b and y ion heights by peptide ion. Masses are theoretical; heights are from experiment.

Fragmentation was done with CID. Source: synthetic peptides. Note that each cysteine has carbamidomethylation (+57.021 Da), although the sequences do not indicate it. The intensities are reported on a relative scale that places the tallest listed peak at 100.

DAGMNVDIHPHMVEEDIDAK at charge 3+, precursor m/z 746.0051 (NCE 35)
218.150 2 y2
244.093 7 b3
375.133 3 b4
446.261 5 y4
489.176 3 b5
561.288 1 y5
588.245 7 b6
593.774 2 y10^2+
594.267 3 b11^2+
642.300 24 y11^2+
659.787 3 b12^2+
690.330 2 y6
703.272 6 b7
709.321 8 b13^2+
710.830 25 y12^2+
767.372 22 y13^2+
773.842 1 b14^2+
816.356 5 b8
819.373 3 y7
824.885 54 y14^2+
838.364 2 b15^2+
874.420 42 y15^2+
895.877 10 b16^2+
918.441 5 y8
931.441 100 y16^2+
952.419 3 b17^2+
953.415 9 b9
996.961 9 y17^2+
1009.933 33 b18^2+
1025.472 44 y18^2+
1045.451 4 b19^2+
1049.482 3 y9
1050.467 1 b10
1186.541 3 y10
1187.526 2 b11
1283.594 9 y11

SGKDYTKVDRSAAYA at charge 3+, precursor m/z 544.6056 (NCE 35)
273.156 1 b3
324.155 2 y3
326.650 3 b6^2+
388.183 8 b4
390.698 3 b7^2+
426.714 4 y8^2+
440.232 7 b8^2+
482.225 26 y5
490.762 6 y9^2+
497.746 5 b9^2+
551.246 2 b5
575.796 4 b10^2+
619.312 2 b11^2+
622.817 16 y11^2+
638.326 5 y6
652.294 10 b6
654.831 24 b12^2+
680.331 18 y12^2+
690.349 25 b13^2+
744.378 6 y13^2+
753.353 12 y7
771.881 100 b14^2+
772.889 19 y14^2+
780.389 10 b7
852.421 12 y8

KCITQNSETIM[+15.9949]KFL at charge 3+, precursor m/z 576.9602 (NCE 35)
279.170 5 y2
373.187 1 b6^2+
384.720 2 y6^2+
402.217 1 b3
407.265 2 y3
416.703 3 b7^2+
481.224 4 b8^2+
503.265 2 b4
531.748 2 b9^2+
549.779 6 y9^2+
554.301 4 y4
631.323 3 b5
661.808 3 b11^2+
664.332 1 y11^2+
667.385 2 y5
725.855 58 b12^2+
745.366 3 b6
768.432 4 y6
799.389 100 b13^2+
800.889 11 y13^2+

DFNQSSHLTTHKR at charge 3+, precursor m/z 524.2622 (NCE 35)
175.119 3 y1
263.103 5 b2
377.146 1 b3
378.230 1 y6^2+
440.273 1 y3
446.759 3 y7^2+
490.275 8 y8^2+
505.204 2 b4
515.733 2 b9^2+
533.791 18 y9^2+
541.320 2 y4
597.821 20 y10^2+
642.368 2 y5
654.842 100 y11^2+
698.834 5 b12^2+
755.452 1 y6